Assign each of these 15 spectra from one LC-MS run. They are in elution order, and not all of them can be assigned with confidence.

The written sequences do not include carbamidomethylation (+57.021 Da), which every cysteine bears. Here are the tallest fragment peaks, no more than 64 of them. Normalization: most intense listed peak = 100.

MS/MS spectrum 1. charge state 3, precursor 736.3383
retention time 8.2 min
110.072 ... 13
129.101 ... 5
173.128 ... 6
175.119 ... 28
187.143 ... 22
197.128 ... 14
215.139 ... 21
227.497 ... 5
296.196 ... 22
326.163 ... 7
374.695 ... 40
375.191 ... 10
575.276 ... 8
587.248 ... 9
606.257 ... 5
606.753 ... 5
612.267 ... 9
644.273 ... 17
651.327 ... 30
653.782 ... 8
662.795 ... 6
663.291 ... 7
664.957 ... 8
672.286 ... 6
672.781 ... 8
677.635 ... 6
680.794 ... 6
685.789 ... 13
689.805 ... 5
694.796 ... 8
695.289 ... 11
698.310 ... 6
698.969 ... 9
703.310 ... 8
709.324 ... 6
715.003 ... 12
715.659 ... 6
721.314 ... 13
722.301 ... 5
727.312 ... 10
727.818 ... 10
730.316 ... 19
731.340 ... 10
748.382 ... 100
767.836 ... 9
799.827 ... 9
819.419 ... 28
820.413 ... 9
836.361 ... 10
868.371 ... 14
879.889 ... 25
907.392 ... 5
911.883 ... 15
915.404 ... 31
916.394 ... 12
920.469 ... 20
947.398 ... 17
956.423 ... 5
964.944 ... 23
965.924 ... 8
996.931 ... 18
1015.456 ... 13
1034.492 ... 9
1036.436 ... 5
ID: LTVASHEEM[+15.9949]HNTAPPGQGHR plus a sodium ion in place of a proton (+21.982 Da), site not determined
Posterior probability: 90%
Matched peaks:
110.072 Imm-H
175.119 y1+
187.143 a2+
197.128 b2-H2O+
215.139 b2+
296.196 b3-H2O+
374.695 y7++
587.248 b10++
644.273 b11++
651.327 y6+
664.957 y18+++
685.789 b12-H2O++
694.796 b12++
715.003 p-CH4SO+++
721.314 b13-H2O++
730.316 b13++
748.382 y7+
819.419 y8+
868.371 y15++
879.889 y16-CH4SO++
911.883 y16++
915.404 y17-CH4SO++
920.469 y9+
947.398 y17++
996.931 y18++
1036.436 b9+

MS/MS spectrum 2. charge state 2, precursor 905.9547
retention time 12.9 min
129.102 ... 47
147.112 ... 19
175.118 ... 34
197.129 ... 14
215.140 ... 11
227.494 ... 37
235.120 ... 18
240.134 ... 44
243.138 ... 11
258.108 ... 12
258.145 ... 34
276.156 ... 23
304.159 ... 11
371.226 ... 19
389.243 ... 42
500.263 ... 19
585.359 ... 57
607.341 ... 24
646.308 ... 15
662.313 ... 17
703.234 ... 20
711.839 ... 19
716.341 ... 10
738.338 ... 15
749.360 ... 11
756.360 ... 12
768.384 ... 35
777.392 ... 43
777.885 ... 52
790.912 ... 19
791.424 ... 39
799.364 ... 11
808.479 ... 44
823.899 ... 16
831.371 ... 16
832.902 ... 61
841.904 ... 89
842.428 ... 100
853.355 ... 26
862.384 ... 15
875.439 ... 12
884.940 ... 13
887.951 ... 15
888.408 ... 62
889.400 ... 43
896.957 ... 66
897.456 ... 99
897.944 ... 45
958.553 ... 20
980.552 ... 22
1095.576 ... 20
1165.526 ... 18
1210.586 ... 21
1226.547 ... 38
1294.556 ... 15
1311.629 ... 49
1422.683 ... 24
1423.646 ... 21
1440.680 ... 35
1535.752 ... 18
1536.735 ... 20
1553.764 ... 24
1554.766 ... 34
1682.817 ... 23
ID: KELETDDSASKPVLEK with a sodium ion in place of a proton (+21.982 Da) (unlocalised)
Posterior probability: 90%
Matched peaks:
129.102 y1-H2O+
147.112 y1+
197.129 int PV
240.134 b2-H2O+
258.145 b2+
276.156 y2+
371.226 b3+
389.243 y3+
500.263 b4+
585.359 y5+
662.313 b12++
711.839 b13++
716.341 b6+
768.384 b14++
777.392 y14++
823.899 b15-H2O++
832.902 b15++
841.904 y15++
853.355 b7+
896.957 p-H2O++
897.456 p-NH3++
958.553 y9+
1095.576 y10+
1210.586 y11+
1226.547 b11+
1311.629 y12+
1422.683 b13+
1423.646 y13-NH3+
1440.680 y13+
1535.752 b14+
1536.735 y14-NH3+
1553.764 y14+
1554.766 y14+ M+1
1682.817 y15+

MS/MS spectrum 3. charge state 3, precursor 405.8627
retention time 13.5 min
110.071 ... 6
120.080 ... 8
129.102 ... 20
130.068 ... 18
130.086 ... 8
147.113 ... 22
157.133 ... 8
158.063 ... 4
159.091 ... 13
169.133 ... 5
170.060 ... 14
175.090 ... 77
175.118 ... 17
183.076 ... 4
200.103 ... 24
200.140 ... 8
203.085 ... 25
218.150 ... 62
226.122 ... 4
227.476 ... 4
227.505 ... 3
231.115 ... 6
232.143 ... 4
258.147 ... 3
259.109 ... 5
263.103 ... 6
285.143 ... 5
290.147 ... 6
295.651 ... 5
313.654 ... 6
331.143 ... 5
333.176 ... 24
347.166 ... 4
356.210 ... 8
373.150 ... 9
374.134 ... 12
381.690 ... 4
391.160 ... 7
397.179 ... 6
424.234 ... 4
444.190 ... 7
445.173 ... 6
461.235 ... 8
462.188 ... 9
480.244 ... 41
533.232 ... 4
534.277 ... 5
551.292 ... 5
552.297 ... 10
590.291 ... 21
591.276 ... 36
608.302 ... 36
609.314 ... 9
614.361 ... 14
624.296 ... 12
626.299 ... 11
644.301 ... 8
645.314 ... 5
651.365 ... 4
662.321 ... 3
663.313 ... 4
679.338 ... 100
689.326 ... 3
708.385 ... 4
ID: AGAQTPGGGGQEGK as its M+1 isotope
Posterior probability: 30%
Runners-up: another sequence or form (70%)
Matched peaks:
129.102 y1-H2O+
130.086 y1-NH3+
147.113 y1+
200.103 b3+
333.176 y3+
461.235 y4+
689.326 y8+

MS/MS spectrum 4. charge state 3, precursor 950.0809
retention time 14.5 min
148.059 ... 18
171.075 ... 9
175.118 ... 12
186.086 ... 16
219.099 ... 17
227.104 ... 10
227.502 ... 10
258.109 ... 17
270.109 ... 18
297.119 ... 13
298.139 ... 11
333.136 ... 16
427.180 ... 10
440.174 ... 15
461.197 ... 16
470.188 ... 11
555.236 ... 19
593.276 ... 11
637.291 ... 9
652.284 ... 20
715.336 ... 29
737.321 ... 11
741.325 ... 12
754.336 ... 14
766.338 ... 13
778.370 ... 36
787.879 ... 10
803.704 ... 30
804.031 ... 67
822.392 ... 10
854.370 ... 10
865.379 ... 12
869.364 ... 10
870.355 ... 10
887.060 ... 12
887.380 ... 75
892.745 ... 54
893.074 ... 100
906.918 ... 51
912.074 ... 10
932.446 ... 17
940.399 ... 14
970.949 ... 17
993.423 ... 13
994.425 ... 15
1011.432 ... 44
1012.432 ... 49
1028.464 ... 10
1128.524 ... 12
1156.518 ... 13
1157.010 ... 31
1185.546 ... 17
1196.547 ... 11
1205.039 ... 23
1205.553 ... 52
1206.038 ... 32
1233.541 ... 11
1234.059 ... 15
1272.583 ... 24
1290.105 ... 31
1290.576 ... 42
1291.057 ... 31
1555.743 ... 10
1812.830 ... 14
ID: DGPP[+15.9949]GPP[+15.9949]GSNGAP[+15.9949]GSP[+15.9949]GISGP[+15.9949]KGDSGPP[+15.9949]GER
Posterior probability: 35%
Runners-up: another sequence or form (65%)
Matched peaks:
175.118 y1+
258.109 int P[+15.9949]GS
270.109 b3+
440.174 b5+
593.276 y12++
715.336 y7+
778.370 y16++
869.364 y9-H2O+
870.355 y9-NH3+
887.380 y9+
892.745 y29+++
893.074 y29+++ M+1
906.918 y19++
970.949 y21++
1128.524 y11+
1156.518 y25++
1157.010 y25++ M+1
1185.546 y12+
1196.547 y26-NH3++
1205.039 y26++
1233.541 y27++
1272.583 y13+
1555.743 y16+
1812.830 y19+

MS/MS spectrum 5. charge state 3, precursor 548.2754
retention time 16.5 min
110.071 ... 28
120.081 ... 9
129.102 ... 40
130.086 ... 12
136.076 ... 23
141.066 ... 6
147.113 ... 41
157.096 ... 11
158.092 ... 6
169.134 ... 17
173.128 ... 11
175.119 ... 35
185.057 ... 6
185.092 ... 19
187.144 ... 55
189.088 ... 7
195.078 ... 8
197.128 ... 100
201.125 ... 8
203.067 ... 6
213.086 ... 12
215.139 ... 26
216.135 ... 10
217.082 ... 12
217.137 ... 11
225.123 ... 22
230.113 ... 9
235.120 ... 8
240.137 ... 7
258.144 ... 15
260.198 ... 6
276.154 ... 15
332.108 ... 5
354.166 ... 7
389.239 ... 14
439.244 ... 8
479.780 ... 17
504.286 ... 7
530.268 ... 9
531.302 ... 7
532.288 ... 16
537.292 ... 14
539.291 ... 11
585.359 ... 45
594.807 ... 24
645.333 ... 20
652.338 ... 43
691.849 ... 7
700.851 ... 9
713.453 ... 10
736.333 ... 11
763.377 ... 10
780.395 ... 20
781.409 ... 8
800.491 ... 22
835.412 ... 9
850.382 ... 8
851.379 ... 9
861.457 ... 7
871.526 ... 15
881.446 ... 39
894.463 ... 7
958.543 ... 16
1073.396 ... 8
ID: ELE[-18.0106]TDDSASKPVLEK
Posterior probability: 70%
Runners-up: ELET[-18.0106]DDSASKPVLEK (10%); E[-18.0106]LETDDSASKPVLEK (10%)
Matched peaks (first sequence):
129.102 y1-H2O+
130.086 y1-NH3+
147.113 y1+
215.139 a2+
225.123 b2-H2O+
258.144 y2-H2O+
276.154 y2+
332.108 int TDD
354.166 b3+
389.239 y3+
479.780 y9++
537.292 y10++
585.359 y5+
594.807 y11++
645.333 y12++
691.849 y13-H2O++
700.851 y13++
713.453 y6+
800.491 y7+
871.526 y8+
958.543 y9+

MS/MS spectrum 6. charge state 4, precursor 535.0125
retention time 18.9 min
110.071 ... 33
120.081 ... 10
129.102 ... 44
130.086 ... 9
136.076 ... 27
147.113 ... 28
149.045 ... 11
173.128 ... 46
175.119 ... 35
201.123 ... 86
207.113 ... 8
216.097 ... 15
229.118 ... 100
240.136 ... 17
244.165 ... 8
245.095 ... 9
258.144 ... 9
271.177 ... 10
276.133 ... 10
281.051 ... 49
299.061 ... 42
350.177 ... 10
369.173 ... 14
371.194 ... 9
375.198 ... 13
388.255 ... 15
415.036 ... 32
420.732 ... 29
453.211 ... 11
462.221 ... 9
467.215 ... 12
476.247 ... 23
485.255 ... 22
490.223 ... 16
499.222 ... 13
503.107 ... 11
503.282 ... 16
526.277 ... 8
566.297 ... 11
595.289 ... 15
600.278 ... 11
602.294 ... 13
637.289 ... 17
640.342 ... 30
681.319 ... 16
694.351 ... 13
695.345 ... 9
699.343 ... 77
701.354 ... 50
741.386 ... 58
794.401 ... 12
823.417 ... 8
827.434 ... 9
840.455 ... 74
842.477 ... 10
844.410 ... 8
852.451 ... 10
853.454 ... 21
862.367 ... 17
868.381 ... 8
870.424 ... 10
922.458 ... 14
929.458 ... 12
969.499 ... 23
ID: PM[+15.9949]QGVAHVSVCQKPYTYR
Posterior probability: 60%
Runners-up: P[+15.9949]MQGVAHVSVCQKPYTYR (30%)
Matched peaks (first sequence):
110.071 Imm-H
136.076 Imm-Y
175.119 y1+
245.095 b2+
350.177 y5++
369.173 b7++
453.211 b9-H2O++
462.221 b9++
600.278 b6+
602.294 y4+
699.343 y5+
827.434 y6+

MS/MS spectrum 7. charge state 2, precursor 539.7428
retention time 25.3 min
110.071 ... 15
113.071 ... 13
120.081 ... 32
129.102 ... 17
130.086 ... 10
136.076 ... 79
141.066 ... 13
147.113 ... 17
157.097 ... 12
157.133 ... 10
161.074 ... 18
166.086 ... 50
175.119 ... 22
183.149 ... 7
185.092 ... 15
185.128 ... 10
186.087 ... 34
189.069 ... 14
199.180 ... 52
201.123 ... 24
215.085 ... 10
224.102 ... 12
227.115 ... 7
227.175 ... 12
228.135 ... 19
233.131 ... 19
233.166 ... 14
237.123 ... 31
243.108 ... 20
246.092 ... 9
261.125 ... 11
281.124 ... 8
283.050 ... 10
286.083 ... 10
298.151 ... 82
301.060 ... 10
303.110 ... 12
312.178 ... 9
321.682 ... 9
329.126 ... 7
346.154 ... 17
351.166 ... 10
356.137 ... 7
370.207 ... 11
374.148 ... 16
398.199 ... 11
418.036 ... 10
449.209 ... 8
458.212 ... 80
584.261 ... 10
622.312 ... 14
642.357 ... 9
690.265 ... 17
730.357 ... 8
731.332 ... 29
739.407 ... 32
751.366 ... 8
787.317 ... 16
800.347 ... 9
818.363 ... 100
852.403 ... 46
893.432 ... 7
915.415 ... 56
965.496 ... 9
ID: YPSFADAASK with a sodium ion in place of a proton (+21.982 Da) (unlocalised)
Posterior probability: 90%
Matched peaks:
120.081 Imm-F
129.102 y1-H2O+
130.086 y1-NH3+
136.076 Imm-Y
147.113 y1+
233.131 a2+
261.125 b2+
449.209 y9-H2O++
458.212 y9++
584.261 y6+
731.332 y7+
800.347 y8-H2O+
818.363 y8+
915.415 y9+

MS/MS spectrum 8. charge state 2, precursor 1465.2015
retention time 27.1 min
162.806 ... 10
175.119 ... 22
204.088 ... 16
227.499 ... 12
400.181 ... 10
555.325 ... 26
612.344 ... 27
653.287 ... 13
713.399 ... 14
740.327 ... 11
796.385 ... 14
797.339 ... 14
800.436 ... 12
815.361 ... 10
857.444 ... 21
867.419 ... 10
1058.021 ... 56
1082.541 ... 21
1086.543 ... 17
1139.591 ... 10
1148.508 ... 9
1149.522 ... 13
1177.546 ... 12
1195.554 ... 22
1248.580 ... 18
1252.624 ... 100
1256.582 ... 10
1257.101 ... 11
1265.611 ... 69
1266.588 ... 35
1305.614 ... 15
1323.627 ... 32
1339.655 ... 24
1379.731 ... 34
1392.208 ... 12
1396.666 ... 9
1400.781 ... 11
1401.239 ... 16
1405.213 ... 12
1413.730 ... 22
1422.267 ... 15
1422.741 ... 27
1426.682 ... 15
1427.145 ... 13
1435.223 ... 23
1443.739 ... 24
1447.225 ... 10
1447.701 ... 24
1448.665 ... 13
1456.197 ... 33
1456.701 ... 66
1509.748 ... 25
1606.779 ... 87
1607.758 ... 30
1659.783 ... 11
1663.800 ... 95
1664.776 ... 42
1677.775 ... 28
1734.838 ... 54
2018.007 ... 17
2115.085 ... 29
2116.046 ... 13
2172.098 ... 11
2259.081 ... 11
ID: GPTGSP[+15.9949]GTSGPP[+15.9949]GLAGPP[+15.9949]GSP[+15.9949]GPQGSTGPP[+15.9949]GIR
Posterior probability: 70%
Runners-up: another sequence or form (30%)
Matched peaks:
175.119 y1+
400.181 b5+
555.325 y5+
612.344 y6+
653.287 b8-H2O+
713.399 y7+
740.327 b9-H2O+
797.339 b10-H2O+
800.436 y8+
815.361 b10+
857.444 y9+
1058.021 y23++
1082.541 y11+
1086.543 y24++
1139.591 y12+
1177.546 b14-H2O+
1195.554 b14+
1248.580 b15-H2O+
1252.624 y13+
1256.582 y28-H2O++
1257.101 y28-NH3++
1265.611 y28++
1266.588 b15+
1305.614 b16-H2O+
1323.627 b16+
1339.655 y14+
1396.666 y15+
1456.197 p-H2O++
1456.701 p-NH3++
1509.748 y16+
1606.779 y17+
1659.783 b20-H2O+
1663.800 y18+
1677.775 b20+
1734.838 y19+
2018.007 y22+
2115.085 y23+
2172.098 y24+
2259.081 y25+

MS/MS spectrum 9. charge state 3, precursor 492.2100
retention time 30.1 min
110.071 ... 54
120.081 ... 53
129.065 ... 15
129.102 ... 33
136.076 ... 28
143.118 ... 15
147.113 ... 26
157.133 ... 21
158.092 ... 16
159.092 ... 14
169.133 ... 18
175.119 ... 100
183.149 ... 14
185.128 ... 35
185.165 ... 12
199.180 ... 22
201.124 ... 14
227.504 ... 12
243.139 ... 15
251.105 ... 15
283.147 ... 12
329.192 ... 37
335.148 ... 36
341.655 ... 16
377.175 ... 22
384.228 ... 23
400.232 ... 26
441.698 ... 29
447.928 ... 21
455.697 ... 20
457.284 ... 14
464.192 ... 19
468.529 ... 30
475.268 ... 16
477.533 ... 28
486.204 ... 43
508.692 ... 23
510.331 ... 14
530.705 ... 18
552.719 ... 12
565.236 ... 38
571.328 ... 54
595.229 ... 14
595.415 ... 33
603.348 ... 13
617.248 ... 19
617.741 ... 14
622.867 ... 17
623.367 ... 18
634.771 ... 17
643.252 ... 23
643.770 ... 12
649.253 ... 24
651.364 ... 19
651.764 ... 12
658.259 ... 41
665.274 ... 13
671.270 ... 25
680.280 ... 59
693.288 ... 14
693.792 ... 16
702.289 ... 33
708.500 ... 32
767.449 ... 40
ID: AGLESTLAETECR + a calcium ion in place of two protons (+37.947 Da) (site open)
Posterior probability: 90%
Matched peaks:
129.065 b2+
158.092 y1-NH3+
175.119 y1+
335.148 y2+
464.192 y3+
468.529 y12+++
486.204 p-H2O+++
552.719 y9++
565.236 y4+
617.248 y10++
665.274 y11-NH3++
693.288 y12-H2O++
693.792 y12-H2O++ M+1
702.289 y12++

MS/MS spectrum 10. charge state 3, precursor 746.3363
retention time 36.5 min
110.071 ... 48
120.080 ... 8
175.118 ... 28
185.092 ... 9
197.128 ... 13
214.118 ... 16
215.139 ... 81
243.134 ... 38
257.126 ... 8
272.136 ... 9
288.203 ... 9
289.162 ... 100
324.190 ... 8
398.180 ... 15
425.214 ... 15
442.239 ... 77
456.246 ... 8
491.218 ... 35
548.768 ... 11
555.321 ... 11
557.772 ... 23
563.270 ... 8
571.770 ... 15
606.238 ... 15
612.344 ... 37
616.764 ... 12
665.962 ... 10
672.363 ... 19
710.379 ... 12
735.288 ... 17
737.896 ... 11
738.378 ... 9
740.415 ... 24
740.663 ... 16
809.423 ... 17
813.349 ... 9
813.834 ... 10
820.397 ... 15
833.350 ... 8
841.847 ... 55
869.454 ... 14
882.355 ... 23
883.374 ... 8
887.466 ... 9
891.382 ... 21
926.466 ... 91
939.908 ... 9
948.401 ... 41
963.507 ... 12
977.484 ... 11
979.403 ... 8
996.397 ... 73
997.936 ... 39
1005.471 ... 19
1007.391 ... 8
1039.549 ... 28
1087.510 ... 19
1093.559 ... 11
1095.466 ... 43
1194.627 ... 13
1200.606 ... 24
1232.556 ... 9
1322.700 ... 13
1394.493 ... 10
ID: no peptide assigned

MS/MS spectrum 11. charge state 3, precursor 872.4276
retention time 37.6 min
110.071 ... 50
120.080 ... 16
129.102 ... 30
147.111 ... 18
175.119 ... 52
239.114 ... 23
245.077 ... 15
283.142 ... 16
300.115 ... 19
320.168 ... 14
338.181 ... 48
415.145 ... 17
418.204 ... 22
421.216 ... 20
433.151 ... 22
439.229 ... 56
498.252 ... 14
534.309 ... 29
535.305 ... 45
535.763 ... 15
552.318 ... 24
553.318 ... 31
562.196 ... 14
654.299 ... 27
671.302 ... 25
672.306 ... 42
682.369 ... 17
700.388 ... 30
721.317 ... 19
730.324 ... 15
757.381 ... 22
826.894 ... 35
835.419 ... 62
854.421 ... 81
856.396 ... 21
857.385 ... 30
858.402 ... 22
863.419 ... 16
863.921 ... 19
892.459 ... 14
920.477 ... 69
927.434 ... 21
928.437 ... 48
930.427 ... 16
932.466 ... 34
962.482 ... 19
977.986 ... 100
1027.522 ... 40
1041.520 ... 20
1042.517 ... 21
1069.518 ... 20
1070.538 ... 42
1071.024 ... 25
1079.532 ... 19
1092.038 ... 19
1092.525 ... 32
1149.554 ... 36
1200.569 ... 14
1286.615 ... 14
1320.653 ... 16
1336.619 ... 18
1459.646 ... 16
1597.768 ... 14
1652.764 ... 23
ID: KVQSDQYIPEEDIHGEIDTIER as its M+1 isotope
Posterior probability: 60%
Runners-up: another sequence or form (40%)
Matched peaks:
110.071 Imm-H
175.119 y1+
826.894 y14++
858.402 y7-NH3+
932.466 y8+
962.482 b8+
1041.520 b9-H2O+
1042.517 b9-NH3+
1069.518 y9+
1652.764 y14+

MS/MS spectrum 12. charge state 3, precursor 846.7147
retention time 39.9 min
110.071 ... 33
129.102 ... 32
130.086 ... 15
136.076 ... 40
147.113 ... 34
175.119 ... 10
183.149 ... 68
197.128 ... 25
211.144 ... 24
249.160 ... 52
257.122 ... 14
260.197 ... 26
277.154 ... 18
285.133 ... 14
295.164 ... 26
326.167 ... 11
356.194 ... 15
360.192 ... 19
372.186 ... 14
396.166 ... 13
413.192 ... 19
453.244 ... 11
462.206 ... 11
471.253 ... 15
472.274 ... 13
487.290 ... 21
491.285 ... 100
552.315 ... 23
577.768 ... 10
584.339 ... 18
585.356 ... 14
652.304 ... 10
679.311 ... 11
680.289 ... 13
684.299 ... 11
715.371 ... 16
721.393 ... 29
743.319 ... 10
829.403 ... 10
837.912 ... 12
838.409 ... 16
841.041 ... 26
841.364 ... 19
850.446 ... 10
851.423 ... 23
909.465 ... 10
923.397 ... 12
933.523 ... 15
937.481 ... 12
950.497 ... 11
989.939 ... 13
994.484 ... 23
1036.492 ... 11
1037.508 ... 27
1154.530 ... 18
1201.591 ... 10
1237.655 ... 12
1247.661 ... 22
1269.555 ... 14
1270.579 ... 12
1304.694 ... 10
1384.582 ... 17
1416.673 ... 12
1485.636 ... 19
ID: QFHFHWGITDDCGSEHLVD[-18.0106]GAK
Posterior probability: 85%
Runners-up: another sequence or form (15%)
Matched peaks:
110.071 Imm-H
129.102 y1-H2O+
130.086 y1-NH3+
147.113 y1+
372.186 y4+
396.166 b3-NH3+
413.192 b3+
453.244 y5-H2O+
462.206 b7-NH3++
471.253 y5+
577.768 y11++
584.339 y6+
679.311 b5-H2O+
680.289 b5-NH3+
684.299 b11-NH3++
721.393 y7+
743.319 y14++
841.041 p-NH3+++
850.446 y8+
923.397 b7-NH3+
937.481 y9+
989.939 y18++
994.484 y10+
1036.492 b8-NH3+
1154.530 b9+
1269.555 b10+
1384.582 b11+
1485.636 y14+

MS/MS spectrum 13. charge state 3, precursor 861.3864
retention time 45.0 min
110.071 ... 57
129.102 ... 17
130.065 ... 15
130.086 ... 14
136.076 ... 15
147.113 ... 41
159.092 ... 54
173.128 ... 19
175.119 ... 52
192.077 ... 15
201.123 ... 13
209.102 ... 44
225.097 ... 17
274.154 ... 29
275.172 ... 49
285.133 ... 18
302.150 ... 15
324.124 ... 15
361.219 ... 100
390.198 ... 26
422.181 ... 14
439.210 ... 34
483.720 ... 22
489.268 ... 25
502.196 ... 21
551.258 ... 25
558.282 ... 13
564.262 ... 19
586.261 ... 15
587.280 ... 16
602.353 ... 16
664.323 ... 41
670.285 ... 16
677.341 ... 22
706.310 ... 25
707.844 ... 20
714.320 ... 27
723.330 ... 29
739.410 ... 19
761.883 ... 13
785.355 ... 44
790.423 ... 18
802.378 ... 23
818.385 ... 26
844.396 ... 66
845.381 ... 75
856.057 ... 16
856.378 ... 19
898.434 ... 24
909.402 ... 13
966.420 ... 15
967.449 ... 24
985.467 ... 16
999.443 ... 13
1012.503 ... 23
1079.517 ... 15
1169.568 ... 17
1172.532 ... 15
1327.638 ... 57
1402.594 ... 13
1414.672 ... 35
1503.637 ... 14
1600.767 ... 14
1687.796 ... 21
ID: [+26.0157]-QFHFHWGITDDCGSEHLVDGAK
Posterior probability: 85%
Runners-up: another sequence or form (15%)
Matched peaks:
110.071 Imm-H
129.102 y1-H2O+
130.086 y1-NH3+
147.113 y1+
159.092 Imm-W
201.123 y2-NH3+
274.154 a2+
275.172 y3+
285.133 b4-NH3++
302.150 b2+
390.198 y4+
422.181 b3-NH3+
439.210 b3+
483.720 b7++
489.268 y5+
602.353 y6+
706.310 b5-NH3+
723.330 b5+
739.410 y7+
909.402 b6+
966.420 b7+
1012.503 y10+
1079.517 b8+
1172.532 y11+
1402.594 y13+
1503.637 y14+

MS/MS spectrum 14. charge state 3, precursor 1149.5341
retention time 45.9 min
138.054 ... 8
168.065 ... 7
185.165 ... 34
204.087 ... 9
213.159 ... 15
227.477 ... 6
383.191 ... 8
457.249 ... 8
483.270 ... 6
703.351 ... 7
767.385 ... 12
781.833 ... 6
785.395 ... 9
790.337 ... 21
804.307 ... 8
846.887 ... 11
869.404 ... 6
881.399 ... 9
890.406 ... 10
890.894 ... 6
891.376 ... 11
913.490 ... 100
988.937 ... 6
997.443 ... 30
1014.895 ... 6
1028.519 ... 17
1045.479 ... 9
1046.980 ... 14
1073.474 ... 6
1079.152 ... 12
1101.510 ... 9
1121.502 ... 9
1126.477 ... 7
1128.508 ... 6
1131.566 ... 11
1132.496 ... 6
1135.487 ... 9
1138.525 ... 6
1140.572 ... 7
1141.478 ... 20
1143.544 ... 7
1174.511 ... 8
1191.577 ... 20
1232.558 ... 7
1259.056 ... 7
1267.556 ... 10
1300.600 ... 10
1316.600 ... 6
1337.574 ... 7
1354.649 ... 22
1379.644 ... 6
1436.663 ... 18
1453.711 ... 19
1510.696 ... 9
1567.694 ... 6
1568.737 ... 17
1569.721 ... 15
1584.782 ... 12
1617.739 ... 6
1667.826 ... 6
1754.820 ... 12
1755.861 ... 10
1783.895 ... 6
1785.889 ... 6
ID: VITNFNSAHDTDQNLSVDVYYDPLGRPMDK, carrying a sodium ion in place of a proton (+21.982 Da) at an undetermined site
Posterior probability: 90%
Matched peaks:
185.165 a2+
213.159 b2+
383.191 int DPLG
457.249 y8++
703.351 y6+
781.833 b14-NH3++
790.337 b14++
846.887 b15++
869.404 y15-NH3++
881.399 b16-H2O++
890.406 b16++
913.490 y8+
988.937 b18-NH3++
997.443 b18++
1028.519 y9+
1046.980 b19++
1121.502 b10+
1128.508 b20++
1143.544 p-H2O+++
1191.577 y10+
1259.056 b22-NH3++
1267.556 b22++
1300.600 y22++
1337.574 b12+
1354.649 y11+
1379.644 y24++
1436.663 y25++
1453.711 y12+
1568.737 y13+
1617.739 y28++
1667.826 y14+
1754.820 y15+

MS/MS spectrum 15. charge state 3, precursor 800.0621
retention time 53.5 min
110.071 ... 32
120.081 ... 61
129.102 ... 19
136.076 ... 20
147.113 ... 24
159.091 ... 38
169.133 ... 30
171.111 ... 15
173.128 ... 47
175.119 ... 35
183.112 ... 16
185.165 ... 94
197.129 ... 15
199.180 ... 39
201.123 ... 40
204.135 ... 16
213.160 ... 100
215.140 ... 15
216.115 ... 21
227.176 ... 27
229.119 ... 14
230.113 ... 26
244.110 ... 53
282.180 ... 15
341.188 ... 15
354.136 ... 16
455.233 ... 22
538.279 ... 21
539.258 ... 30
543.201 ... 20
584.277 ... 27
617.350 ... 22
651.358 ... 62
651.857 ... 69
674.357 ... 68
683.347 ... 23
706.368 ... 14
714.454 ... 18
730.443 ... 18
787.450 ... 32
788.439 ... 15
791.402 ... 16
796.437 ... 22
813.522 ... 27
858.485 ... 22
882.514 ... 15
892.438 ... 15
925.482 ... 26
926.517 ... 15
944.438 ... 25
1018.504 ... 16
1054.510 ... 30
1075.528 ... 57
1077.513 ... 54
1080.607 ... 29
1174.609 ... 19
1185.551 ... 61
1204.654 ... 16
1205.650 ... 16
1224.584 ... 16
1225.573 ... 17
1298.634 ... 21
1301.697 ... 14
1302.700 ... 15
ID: [+26.0157]-FLHNPAADQGFVGCALGSNIQR
Posterior probability: 50%
Runners-up: another sequence or form (50%)
Matched peaks:
110.071 Imm-H
120.081 Imm-F
175.119 y1+
538.279 b4+
539.258 b10++
674.357 y6+
706.368 b6+
787.450 y7+
858.485 y8+
892.438 b8+
1018.504 y9+
1075.528 y10+
1077.513 b10+
1174.609 y11+
1224.584 b11+

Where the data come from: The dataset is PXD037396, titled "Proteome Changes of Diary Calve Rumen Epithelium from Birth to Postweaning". Sample origin: Bos taurus. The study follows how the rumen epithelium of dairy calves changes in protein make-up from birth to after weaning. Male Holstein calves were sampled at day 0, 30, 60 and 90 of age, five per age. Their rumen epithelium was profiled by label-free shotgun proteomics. Sample details: strain: Holstein; material: rumen epithelium. Digest: trypsin. Fragmentation: HCD; instrument: Q Exactive HF.